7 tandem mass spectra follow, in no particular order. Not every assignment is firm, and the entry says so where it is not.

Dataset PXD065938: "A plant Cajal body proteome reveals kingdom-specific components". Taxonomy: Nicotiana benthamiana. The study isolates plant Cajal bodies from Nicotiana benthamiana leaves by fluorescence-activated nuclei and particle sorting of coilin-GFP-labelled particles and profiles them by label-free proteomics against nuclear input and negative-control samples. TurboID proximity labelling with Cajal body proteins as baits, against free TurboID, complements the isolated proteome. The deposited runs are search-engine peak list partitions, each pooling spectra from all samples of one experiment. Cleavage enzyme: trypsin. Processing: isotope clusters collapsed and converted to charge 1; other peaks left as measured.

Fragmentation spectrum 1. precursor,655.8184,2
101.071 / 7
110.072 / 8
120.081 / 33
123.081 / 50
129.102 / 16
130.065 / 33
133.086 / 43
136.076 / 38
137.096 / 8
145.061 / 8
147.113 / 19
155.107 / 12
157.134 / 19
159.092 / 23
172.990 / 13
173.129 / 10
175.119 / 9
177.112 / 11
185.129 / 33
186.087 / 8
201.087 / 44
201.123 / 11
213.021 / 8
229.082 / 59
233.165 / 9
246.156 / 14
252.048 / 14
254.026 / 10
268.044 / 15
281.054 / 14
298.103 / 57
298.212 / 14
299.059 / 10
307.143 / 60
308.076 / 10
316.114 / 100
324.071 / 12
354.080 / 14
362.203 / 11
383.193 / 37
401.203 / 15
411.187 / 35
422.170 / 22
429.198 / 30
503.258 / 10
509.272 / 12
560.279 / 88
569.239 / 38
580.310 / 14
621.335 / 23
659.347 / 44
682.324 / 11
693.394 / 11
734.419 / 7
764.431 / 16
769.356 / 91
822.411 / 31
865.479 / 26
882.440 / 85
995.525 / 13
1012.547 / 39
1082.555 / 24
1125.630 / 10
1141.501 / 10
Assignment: (+26)-SDSIISIFDC(cam)K
Est. probability: 85%
Could also be: none of these - 15%
Mods: an acetaldehyde adduct on the N-terminus and carbamidomethylation on C10
Theoretical neutral mass: 1309.6224 Da
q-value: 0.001
Precursor neutral mass: 1309.622 Da
Order not shown by the fragments: S1-D2
Assigned peaks:
101.071 / 7 = unknown
110.072 / 8 = unknown
120.081 / 33 = imm F
123.081 / 50 = unknown
129.102 / 16 = y1-H2O+
130.065 / 33 = unknown
133.086 / 43 = unknown
136.076 / 38 = unknown
137.096 / 8 = unknown
145.061 / 8 = unknown
147.113 / 19 = y1+
155.107 / 12 = unknown
157.134 / 19 = unknown
159.092 / 23 = unknown
172.990 / 13 = unknown
173.129 / 10 = SI-CO internal
175.119 / 9 = unknown
177.112 / 11 = unknown
185.129 / 33 = unknown
186.087 / 8 = unknown
201.087 / 44 = a2+
201.123 / 11 = SI internal
213.021 / 8 = unknown
229.082 / 59 = b2+
233.165 / 9 = unknown
246.156 / 14 = unknown
252.048 / 14 = unknown
254.026 / 10 = unknown
268.044 / 15 = unknown
281.054 / 14 = unknown
298.103 / 57 = b3-H2O+
298.212 / 14 = unknown
299.059 / 10 = unknown
307.143 / 60 = y2+
308.076 / 10 = unknown
316.114 / 100 = b3+
324.071 / 12 = unknown
354.080 / 14 = unknown
362.203 / 11 = unknown
383.193 / 37 = unknown
401.203 / 15 = a4+
411.187 / 35 = b4-H2O+
422.170 / 22 = y3+
429.198 / 30 = b4+
503.258 / 10 = unknown
509.272 / 12 = unknown
560.279 / 88 = unknown
569.239 / 38 = y4+
580.310 / 14 = unknown
621.335 / 23 = unknown
659.347 / 44 = unknown
682.324 / 11 = y5+
693.394 / 11 = unknown
734.419 / 7 = unknown
764.431 / 16 = unknown
769.356 / 91 = y6+
822.411 / 31 = unknown
865.479 / 26 = unknown
882.440 / 85 = y7+
995.525 / 13 = y8+
1012.547 / 39 = unknown
1082.555 / 24 = y9+
1125.630 / 10 = unknown
1141.501 / 10 = unknown

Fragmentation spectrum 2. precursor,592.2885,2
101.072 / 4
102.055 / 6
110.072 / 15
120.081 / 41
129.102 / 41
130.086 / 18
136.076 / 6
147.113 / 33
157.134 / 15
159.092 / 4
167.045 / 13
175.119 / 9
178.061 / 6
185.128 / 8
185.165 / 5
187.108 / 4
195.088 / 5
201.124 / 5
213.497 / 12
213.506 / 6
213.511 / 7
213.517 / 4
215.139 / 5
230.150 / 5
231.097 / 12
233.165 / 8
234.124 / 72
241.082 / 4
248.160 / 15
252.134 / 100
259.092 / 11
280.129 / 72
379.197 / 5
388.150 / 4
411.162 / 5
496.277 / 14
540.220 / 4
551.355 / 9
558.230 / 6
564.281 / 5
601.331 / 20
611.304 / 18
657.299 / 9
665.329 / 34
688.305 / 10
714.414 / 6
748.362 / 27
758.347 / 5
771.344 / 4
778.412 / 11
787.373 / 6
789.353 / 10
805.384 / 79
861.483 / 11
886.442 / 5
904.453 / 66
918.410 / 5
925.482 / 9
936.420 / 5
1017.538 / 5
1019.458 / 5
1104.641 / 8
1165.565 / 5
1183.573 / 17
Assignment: EEFITM(ox)IER
Est. probability: 75%
Could also be: none of these - 25%
Precursor neutral mass: 1182.562 Da
Assigned peaks:
101.072 / 4 = unknown
102.055 / 6 = a1+
110.072 / 15 = unknown
120.081 / 41 = imm F
129.102 / 41 = unknown
130.086 / 18 = unknown
136.076 / 6 = unknown
147.113 / 33 = unknown
157.134 / 15 = unknown
159.092 / 4 = unknown
167.045 / 13 = unknown
175.119 / 9 = y1+
178.061 / 6 = unknown
185.128 / 8 = unknown
185.165 / 5 = unknown
187.108 / 4 = unknown
195.088 / 5 = unknown
201.124 / 5 = unknown
213.497 / 12 = unknown
213.506 / 6 = unknown
213.511 / 7 = unknown
213.517 / 4 = unknown
215.139 / 5 = unknown
230.150 / 5 = unknown
231.097 / 12 = a2+
233.165 / 8 = unknown
234.124 / 72 = unknown
241.082 / 4 = b2-H2O+
248.160 / 15 = unknown
252.134 / 100 = unknown
259.092 / 11 = b2+
280.129 / 72 = unknown
379.197 / 5 = unknown
388.150 / 4 = b3-H2O+
411.162 / 5 = unknown
496.277 / 14 = unknown
540.220 / 4 = unknown
551.355 / 9 = unknown
558.230 / 6 = unknown
564.281 / 5 = y4+
601.331 / 20 = y5-CH4SO+
611.304 / 18 = unknown
657.299 / 9 = unknown
665.329 / 34 = y5+
688.305 / 10 = unknown
714.414 / 6 = y6-CH4SO+
748.362 / 27 = unknown
758.347 / 5 = unknown
771.344 / 4 = unknown
778.412 / 11 = y6+
787.373 / 6 = unknown
789.353 / 10 = unknown
805.384 / 79 = unknown
861.483 / 11 = y7-CH4SO+
886.442 / 5 = unknown
904.453 / 66 = unknown
918.410 / 5 = unknown
925.482 / 9 = y7+
936.420 / 5 = unknown
1017.538 / 5 = unknown
1019.458 / 5 = unknown
1104.641 / 8 = unknown
1165.565 / 5 = unknown
1183.573 / 17 = prec+

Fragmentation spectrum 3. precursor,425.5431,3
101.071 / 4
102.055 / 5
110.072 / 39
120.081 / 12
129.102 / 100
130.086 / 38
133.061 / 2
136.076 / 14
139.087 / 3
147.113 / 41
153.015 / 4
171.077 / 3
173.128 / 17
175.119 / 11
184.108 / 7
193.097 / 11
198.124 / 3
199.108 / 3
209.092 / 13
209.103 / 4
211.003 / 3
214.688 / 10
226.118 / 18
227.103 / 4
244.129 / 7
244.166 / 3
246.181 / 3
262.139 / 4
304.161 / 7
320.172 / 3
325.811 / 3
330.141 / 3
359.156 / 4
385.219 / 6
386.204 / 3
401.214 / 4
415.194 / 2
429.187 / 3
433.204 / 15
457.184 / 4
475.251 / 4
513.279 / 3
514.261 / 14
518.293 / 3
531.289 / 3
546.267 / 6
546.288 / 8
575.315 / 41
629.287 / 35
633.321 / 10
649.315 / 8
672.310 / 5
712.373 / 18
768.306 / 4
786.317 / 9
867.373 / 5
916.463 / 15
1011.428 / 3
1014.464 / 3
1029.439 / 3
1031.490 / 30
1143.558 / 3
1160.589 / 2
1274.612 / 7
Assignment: DKN(deam)GFHGANSVK
Est. probability: 99%
Mods: deamidation on N3
Theoretical neutral mass: 1273.6051 Da
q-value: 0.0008
Precursor neutral mass: 1273.607 Da
Order not shown by the fragments: D1-K2, G4-F5, A8-S10
Assigned peaks:
101.071 / 4 = unknown
102.055 / 5 = unknown
110.072 / 39 = imm H
120.081 / 12 = imm F
129.102 / 100 = y1-H2O+
130.086 / 38 = y1-NH3+
133.061 / 2 = unknown
136.076 / 14 = unknown
139.087 / 3 = unknown
147.113 / 41 = y1+
153.015 / 4 = unknown
171.077 / 3 = b3-H2O++
173.128 / 17 = unknown
175.119 / 11 = unknown
184.108 / 7 = unknown
193.097 / 11 = unknown
198.124 / 3 = unknown
199.108 / 3 = unknown
209.092 / 13 = unknown
209.103 / 4 = unknown
211.003 / 3 = unknown
214.688 / 10 = unknown
226.118 / 18 = b2-H2O+
227.103 / 4 = b2-NH3+
244.129 / 7 = b2+
244.166 / 3 = unknown
246.181 / 3 = y2+
262.139 / 4 = unknown
304.161 / 7 = unknown
320.172 / 3 = unknown
325.811 / 3 = unknown
330.141 / 3 = GANS internal
359.156 / 4 = b3+
385.219 / 6 = unknown
386.204 / 3 = unknown
401.214 / 4 = unknown
415.194 / 2 = unknown
429.187 / 3 = unknown
433.204 / 15 = unknown
457.184 / 4 = N(deam)GFH internal
475.251 / 4 = unknown
513.279 / 3 = unknown
514.261 / 14 = unknown
518.293 / 3 = y5+
531.289 / 3 = unknown
546.267 / 6 = unknown
546.288 / 8 = unknown
575.315 / 41 = y6+
629.287 / 35 = unknown
633.321 / 10 = unknown
649.315 / 8 = unknown
672.310 / 5 = unknown
712.373 / 18 = y7+
768.306 / 4 = unknown
786.317 / 9 = unknown
867.373 / 5 = unknown
916.463 / 15 = y9+
1011.428 / 3 = b10-H2O+
1014.464 / 3 = y10-NH3+
1029.439 / 3 = b10+
1031.490 / 30 = y10+
1143.558 / 3 = unknown
1160.589 / 2 = unknown
1274.612 / 7 = prec+

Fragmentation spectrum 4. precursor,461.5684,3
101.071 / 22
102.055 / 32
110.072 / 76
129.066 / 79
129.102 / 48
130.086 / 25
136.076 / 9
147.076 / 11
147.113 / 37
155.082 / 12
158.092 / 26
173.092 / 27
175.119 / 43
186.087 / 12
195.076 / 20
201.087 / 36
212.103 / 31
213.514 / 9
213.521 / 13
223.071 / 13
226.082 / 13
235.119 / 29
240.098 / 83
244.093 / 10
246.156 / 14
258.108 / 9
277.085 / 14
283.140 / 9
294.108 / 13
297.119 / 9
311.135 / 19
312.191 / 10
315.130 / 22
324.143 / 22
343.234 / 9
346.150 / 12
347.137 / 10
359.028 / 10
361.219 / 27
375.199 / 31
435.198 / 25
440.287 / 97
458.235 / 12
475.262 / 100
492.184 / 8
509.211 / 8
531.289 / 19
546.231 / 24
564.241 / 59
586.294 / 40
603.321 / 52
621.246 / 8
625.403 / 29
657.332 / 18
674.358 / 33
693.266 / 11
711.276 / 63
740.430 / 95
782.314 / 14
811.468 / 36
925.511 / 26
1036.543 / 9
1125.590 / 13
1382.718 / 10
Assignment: EQAENAN(deam)GKPPVK
Est. probability: 99%
Mods: deamidation on N7
Theoretical neutral mass: 1381.6838 Da
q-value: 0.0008
Precursor neutral mass: 1381.683 Da
Order not shown by the fragments: E1-Q2, A3-E4, G8-K9, P11-V12
Assigned peaks:
101.071 / 22 = imm Q
102.055 / 32 = a1+
110.072 / 76 = unknown
129.066 / 79 = unknown
129.102 / 48 = y1-H2O+
130.086 / 25 = y1-NH3+
136.076 / 9 = unknown
147.076 / 11 = unknown
147.113 / 37 = y1+
155.082 / 12 = unknown
158.092 / 26 = unknown
173.092 / 27 = unknown
175.119 / 43 = unknown
186.087 / 12 = unknown
195.076 / 20 = unknown
201.087 / 36 = unknown
212.103 / 31 = unknown
213.514 / 9 = unknown
213.521 / 13 = unknown
223.071 / 13 = unknown
226.082 / 13 = unknown
235.119 / 29 = unknown
240.098 / 83 = b2-H2O+
244.093 / 10 = AN(deam)G internal
246.156 / 14 = unknown
258.108 / 9 = b2+
277.085 / 14 = unknown
283.140 / 9 = unknown
294.108 / 13 = unknown
297.119 / 9 = AEN-H2O internal
311.135 / 19 = b3-H2O+
312.191 / 10 = unknown
315.130 / 22 = AEN internal
324.143 / 22 = unknown
343.234 / 9 = y3+
346.150 / 12 = unknown
347.137 / 10 = unknown
359.028 / 10 = unknown
361.219 / 27 = unknown
375.199 / 31 = unknown
435.198 / 25 = unknown
440.287 / 97 = y4+
458.235 / 12 = unknown
475.262 / 100 = unknown
492.184 / 8 = unknown
509.211 / 8 = unknown
531.289 / 19 = unknown
546.231 / 24 = unknown
564.241 / 59 = unknown
586.294 / 40 = unknown
603.321 / 52 = unknown
621.246 / 8 = unknown
625.403 / 29 = y6+
657.332 / 18 = unknown
674.358 / 33 = unknown
693.266 / 11 = unknown
711.276 / 63 = unknown
740.430 / 95 = y7+
782.314 / 14 = unknown
811.468 / 36 = y8+
925.511 / 26 = y9+
1036.543 / 9 = y10-H2O+
1125.590 / 13 = y11+
1382.718 / 10 = unknown

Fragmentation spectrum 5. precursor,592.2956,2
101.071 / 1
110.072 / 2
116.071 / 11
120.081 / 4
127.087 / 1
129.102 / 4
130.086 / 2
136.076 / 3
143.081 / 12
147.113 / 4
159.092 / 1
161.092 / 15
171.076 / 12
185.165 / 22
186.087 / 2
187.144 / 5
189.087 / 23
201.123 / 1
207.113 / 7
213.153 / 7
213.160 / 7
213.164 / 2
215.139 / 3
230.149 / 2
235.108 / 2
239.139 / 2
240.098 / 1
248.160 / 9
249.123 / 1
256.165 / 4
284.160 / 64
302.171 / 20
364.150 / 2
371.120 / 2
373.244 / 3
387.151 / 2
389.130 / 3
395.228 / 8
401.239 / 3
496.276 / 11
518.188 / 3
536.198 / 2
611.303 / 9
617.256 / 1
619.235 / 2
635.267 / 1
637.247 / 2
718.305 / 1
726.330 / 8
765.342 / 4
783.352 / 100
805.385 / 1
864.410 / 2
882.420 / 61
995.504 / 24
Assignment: STLN(deam)YQEISK
Est. probability: 30%
Could also be: STLNYQ(deam)EISK - 15%; none of these - 55%
The site of the modification is ambiguous.
Precursor neutral mass: 1182.577 Da
Assigned peaks for the leading candidate:
101.071 / 1 = imm Q
110.072 / 2 = unknown
116.071 / 11 = unknown
120.081 / 4 = unknown
127.087 / 1 = unknown
129.102 / 4 = y1-H2O+
130.086 / 2 = y1-NH3+
136.076 / 3 = imm Y
143.081 / 12 = unknown
147.113 / 4 = y1+
159.092 / 1 = unknown
161.092 / 15 = a2+
171.076 / 12 = b2-H2O+
185.165 / 22 = unknown
186.087 / 2 = unknown
187.144 / 5 = TL-CO internal
189.087 / 23 = b2+
201.123 / 1 = IS internal
207.113 / 7 = unknown
213.153 / 7 = unknown
213.160 / 7 = unknown
213.164 / 2 = unknown
215.139 / 3 = TL internal
230.149 / 2 = unknown
235.108 / 2 = unknown
239.139 / 2 = unknown
240.098 / 1 = unknown
248.160 / 9 = unknown
249.123 / 1 = unknown
256.165 / 4 = unknown
284.160 / 64 = b3-H2O+
302.171 / 20 = b3+
364.150 / 2 = unknown
371.120 / 2 = unknown
373.244 / 3 = unknown
387.151 / 2 = unknown
389.130 / 3 = unknown
395.228 / 8 = unknown
401.239 / 3 = unknown
496.276 / 11 = unknown
518.188 / 3 = unknown
536.198 / 2 = N(deam)YQE internal
611.303 / 9 = unknown
617.256 / 1 = unknown
619.235 / 2 = unknown
635.267 / 1 = unknown
637.247 / 2 = unknown
718.305 / 1 = unknown
726.330 / 8 = unknown
765.342 / 4 = unknown
783.352 / 100 = unknown
805.385 / 1 = unknown
864.410 / 2 = y7-H2O+
882.420 / 61 = y7+
995.504 / 24 = y8+

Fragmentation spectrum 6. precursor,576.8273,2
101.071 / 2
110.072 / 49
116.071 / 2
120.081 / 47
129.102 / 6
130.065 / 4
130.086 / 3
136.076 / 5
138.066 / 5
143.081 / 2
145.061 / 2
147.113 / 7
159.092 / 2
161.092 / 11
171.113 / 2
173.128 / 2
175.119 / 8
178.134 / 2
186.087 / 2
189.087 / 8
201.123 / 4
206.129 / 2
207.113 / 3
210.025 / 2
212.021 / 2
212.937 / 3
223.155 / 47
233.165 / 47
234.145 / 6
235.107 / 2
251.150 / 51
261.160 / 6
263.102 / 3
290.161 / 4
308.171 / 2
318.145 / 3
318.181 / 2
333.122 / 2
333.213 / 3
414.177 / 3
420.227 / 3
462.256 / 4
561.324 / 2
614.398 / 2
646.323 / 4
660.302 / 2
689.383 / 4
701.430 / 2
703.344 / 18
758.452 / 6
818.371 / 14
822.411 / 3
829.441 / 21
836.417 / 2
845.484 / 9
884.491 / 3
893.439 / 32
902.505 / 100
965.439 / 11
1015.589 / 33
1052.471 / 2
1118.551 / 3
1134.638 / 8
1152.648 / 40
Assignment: HLGSGSGLGLVR
Est. probability: 99%
Mods: none
Theoretical neutral mass: 1151.6411 Da
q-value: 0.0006
Precursor neutral mass: 1151.640 Da
Order not shown by the fragments: G7-V11
Assigned peaks:
101.071 / 2 = unknown
110.072 / 49 = imm H
116.071 / 2 = unknown
120.081 / 47 = unknown
129.102 / 6 = unknown
130.065 / 4 = unknown
130.086 / 3 = unknown
136.076 / 5 = unknown
138.066 / 5 = unknown
143.081 / 2 = unknown
145.061 / 2 = GS internal
147.113 / 7 = unknown
159.092 / 2 = unknown
161.092 / 11 = unknown
171.113 / 2 = LG internal
173.128 / 2 = unknown
175.119 / 8 = y1+
178.134 / 2 = unknown
186.087 / 2 = unknown
189.087 / 8 = unknown
201.123 / 4 = unknown
206.129 / 2 = unknown
207.113 / 3 = unknown
210.025 / 2 = unknown
212.021 / 2 = unknown
212.937 / 3 = unknown
223.155 / 47 = a2+
233.165 / 47 = unknown
234.145 / 6 = unknown
235.107 / 2 = unknown
251.150 / 51 = b2+
261.160 / 6 = unknown
263.102 / 3 = unknown
290.161 / 4 = b3-H2O+
308.171 / 2 = b3+
318.145 / 3 = unknown
318.181 / 2 = unknown
333.122 / 2 = unknown
333.213 / 3 = unknown
414.177 / 3 = unknown
420.227 / 3 = unknown
462.256 / 4 = unknown
561.324 / 2 = unknown
614.398 / 2 = y6+
646.323 / 4 = unknown
660.302 / 2 = unknown
689.383 / 4 = unknown
701.430 / 2 = y7+
703.344 / 18 = unknown
758.452 / 6 = y8+
818.371 / 14 = unknown
822.411 / 3 = unknown
829.441 / 21 = unknown
836.417 / 2 = unknown
845.484 / 9 = y9+
884.491 / 3 = y10-H2O+
893.439 / 32 = unknown
902.505 / 100 = y10+
965.439 / 11 = unknown
1015.589 / 33 = y11+
1052.471 / 2 = unknown
1118.551 / 3 = unknown
1134.638 / 8 = unknown
1152.648 / 40 = prec+

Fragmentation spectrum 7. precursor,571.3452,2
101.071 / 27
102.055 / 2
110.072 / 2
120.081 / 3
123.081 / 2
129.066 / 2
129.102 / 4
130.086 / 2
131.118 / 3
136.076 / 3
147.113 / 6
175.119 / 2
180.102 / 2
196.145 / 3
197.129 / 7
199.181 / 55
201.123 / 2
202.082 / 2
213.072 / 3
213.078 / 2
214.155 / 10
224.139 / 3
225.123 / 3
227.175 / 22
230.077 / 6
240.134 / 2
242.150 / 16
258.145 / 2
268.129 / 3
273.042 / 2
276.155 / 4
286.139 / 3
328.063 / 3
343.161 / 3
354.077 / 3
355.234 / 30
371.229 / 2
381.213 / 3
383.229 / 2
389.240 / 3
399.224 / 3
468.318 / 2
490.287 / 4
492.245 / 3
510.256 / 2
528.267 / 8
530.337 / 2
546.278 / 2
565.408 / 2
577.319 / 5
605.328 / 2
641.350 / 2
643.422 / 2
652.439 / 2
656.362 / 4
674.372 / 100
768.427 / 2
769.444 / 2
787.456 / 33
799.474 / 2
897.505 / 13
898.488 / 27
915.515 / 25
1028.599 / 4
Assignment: LLQLPSTLEK
Est. probability: 75%
Could also be: none of these - 25%
Precursor neutral mass: 1140.676 Da
Assigned peaks:
101.071 / 27 = imm Q
102.055 / 2 = imm E
110.072 / 2 = unknown
120.081 / 3 = unknown
123.081 / 2 = unknown
129.066 / 2 = unknown
129.102 / 4 = y1-H2O+
130.086 / 2 = y1-NH3+
131.118 / 3 = unknown
136.076 / 3 = unknown
147.113 / 6 = y1+
175.119 / 2 = unknown
180.102 / 2 = unknown
196.145 / 3 = unknown
197.129 / 7 = unknown
199.181 / 55 = a2+
201.123 / 2 = unknown
202.082 / 2 = unknown
213.072 / 3 = unknown
213.078 / 2 = unknown
214.155 / 10 = LQ-CO internal
224.139 / 3 = unknown
225.123 / 3 = unknown
227.175 / 22 = b2+
230.077 / 6 = unknown
240.134 / 2 = unknown
242.150 / 16 = LQ internal
258.145 / 2 = y2-H2O+
268.129 / 3 = PST-H2O internal
273.042 / 2 = unknown
276.155 / 4 = y2+
286.139 / 3 = PST internal
328.063 / 3 = unknown
343.161 / 3 = unknown
354.077 / 3 = unknown
355.234 / 30 = b3+
371.229 / 2 = y3-H2O+
381.213 / 3 = unknown
383.229 / 2 = unknown
389.240 / 3 = y3+
399.224 / 3 = LPST internal
468.318 / 2 = b4+
490.287 / 4 = y4+
492.245 / 3 = unknown
510.256 / 2 = unknown
528.267 / 8 = PSTLE internal
530.337 / 2 = unknown
546.278 / 2 = unknown
565.408 / 2 = unknown
577.319 / 5 = y5+
605.328 / 2 = unknown
641.350 / 2 = unknown
643.422 / 2 = unknown
652.439 / 2 = unknown
656.362 / 4 = y6-H2O+
674.372 / 100 = y6+
768.427 / 2 = unknown
769.444 / 2 = y7-H2O+
787.456 / 33 = y7+
799.474 / 2 = unknown
897.505 / 13 = y8-H2O+
898.488 / 27 = y8-NH3+
915.515 / 25 = y8+
1028.599 / 4 = y9+